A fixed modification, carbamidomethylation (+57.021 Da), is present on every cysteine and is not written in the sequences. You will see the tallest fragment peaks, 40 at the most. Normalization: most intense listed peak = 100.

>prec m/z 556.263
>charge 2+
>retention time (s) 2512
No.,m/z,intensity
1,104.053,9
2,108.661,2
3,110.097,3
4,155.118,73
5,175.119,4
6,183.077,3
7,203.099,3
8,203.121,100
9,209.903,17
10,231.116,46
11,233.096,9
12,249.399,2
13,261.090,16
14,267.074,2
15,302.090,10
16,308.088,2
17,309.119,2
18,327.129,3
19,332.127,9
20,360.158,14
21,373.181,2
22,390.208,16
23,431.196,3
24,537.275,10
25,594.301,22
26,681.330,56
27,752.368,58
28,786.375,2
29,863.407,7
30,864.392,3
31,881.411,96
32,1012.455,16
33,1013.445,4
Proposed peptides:
1) VMEASGFSQR (99%)
PTMs: none
Formula: C46H74N14O16S
Theoretical neutral mass: 1110.5128 Da
Matched intensity: 79%
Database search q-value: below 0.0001
Residues the ladder does not order: S8-Q9
Assigned peaks: imm. M (104.053) | y1 (175.119) | a2 (203.121) | b2 (231.116) | int. ME-CO (233.096) | int. ME (261.090) | int. MEA (332.127) | b3 (360.158) | y3-NH3 (373.181) | y3 (390.208) | b4 (431.196) | y4 (537.275) | y5 (594.301) | y6 (681.330) | y7 (752.368) | y8-H2O (863.407) | y8 (881.411) | y9 (1012.455)

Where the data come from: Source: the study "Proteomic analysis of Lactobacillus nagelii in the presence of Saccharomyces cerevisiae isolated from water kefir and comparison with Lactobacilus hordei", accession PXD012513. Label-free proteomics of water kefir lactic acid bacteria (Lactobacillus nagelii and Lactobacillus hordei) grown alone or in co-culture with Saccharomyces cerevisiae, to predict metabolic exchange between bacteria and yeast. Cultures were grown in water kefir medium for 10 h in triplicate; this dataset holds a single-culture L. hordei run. Enzymatic digestion was performed using trypsin. Run on Q Exactive HF, fragmented with HCD.